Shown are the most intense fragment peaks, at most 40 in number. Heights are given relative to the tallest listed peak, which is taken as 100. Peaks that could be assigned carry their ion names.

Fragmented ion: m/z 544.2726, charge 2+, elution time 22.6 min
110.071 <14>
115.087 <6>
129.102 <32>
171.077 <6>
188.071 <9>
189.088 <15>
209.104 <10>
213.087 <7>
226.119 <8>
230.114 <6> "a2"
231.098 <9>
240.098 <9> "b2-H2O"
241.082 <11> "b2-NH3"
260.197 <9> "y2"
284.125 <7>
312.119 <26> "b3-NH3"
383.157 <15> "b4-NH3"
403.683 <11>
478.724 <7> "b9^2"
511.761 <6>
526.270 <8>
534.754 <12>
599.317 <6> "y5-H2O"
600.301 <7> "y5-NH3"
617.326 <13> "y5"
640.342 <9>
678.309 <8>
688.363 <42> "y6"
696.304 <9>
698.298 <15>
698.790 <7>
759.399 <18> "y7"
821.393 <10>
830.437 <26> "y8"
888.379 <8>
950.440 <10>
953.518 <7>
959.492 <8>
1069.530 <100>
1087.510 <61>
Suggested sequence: QEAAAENNKL [99%]
Mods: none | Calculated monoisotopic mass: 1086.5306 Da | Intensity explained: 32% | Bond coverage: 6 of 9 | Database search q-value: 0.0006 | Species: Homo sapiens | Measured neutral mass: 1086.531 Da | Residues the ladder does not order: Q1-E2, E6-N8

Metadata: Source species: Homo sapiens. Sample conditions: material: primary tumor tissue (sigmoid colon); clinical group: colon adenocarcinoma; extract: HLA class I peptides (W6/32 immunoprecipitation). These peptides were analyzed without prior protease digestion. Analysis was carried out on Orbitrap Ascend.